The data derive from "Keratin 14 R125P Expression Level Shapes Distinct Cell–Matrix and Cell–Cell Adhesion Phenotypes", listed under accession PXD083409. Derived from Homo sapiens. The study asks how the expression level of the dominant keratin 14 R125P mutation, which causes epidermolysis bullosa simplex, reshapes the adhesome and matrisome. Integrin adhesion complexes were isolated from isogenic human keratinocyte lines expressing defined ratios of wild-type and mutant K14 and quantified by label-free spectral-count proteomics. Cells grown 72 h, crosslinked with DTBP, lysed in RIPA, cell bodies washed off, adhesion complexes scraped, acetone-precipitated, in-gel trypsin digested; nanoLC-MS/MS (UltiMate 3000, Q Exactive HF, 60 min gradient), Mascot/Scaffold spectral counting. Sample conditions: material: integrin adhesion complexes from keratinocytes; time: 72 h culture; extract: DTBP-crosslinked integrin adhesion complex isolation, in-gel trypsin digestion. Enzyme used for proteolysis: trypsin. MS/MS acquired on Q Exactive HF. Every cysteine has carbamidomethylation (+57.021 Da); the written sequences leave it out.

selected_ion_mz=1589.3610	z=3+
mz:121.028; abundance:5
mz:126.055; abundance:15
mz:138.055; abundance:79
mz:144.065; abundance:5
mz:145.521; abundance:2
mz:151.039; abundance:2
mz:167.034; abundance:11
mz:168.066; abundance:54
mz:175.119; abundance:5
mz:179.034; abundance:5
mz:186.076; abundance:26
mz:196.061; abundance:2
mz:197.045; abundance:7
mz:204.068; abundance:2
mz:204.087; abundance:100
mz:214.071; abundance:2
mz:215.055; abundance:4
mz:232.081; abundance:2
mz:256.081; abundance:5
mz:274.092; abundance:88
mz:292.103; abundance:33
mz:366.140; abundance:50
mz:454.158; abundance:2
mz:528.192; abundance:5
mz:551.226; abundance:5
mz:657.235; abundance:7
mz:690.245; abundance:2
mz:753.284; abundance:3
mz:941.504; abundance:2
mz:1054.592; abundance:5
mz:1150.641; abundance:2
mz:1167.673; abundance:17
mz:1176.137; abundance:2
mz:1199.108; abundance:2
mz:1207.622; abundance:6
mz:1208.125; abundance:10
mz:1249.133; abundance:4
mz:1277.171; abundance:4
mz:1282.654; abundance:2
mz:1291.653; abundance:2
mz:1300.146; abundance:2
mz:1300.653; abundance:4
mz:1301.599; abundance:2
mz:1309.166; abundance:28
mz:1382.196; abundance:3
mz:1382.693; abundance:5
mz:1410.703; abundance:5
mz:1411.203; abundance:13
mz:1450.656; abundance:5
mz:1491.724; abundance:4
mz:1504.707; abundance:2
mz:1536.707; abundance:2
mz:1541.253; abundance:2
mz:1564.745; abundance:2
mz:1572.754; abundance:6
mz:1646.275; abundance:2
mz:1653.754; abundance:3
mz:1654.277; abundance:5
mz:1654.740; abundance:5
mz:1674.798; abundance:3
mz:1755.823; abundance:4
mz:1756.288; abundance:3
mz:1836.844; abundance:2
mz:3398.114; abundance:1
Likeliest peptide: KIESINQQLLPLGN[+2350.8304]ISDNM[+15.9949]DR as its M+1 isotope
Confidence: fairly high, 90%
Theoretical neutral mass: 4764.0575 Da | Cleavages seen: 6 of 20 | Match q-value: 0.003 | Protein: Laminin subunit alpha-3 (LAMA3, Q16787) | Protein positions: 2352-2372 | Taxon: Homo sapiens | Observed mass: 4765.061 Da (M+1 peak) | Order not shown by the fragments: K1-Q8, P11-I15, S16-D17, N18-D20
Matched peaks:
y1+: 175.119
y4+: 551.226
y6+: 753.284
b8+: 941.504
b9+: 1054.592
b10+: 1167.673
b10-NH3+: 1150.641
oxonium HexNAc fragment: 138.055
oxonium HexNAc fragment: 144.065
oxonium HexNAc-2H2O: 168.066
oxonium HexNAc-H2O: 186.076
oxonium HexNAc: 204.087
oxonium NeuAc-H2O: 274.092
oxonium NeuAc: 292.103
oxonium HexHexNAc: 366.140
oxonium Hex2HexNAc: 528.192
oxonium HexHexNAcNeuAc: 657.235
Y0++: 1207.622
Y1++: 1309.166
Y1+Fuc++: 1382.196
Y2++: 1410.703
Y3++: 1491.724
Y4++: 1572.754
Y0++ isotope: 1208.125
Y1+Fuc++ isotope: 1382.693
Y2++ isotope: 1411.203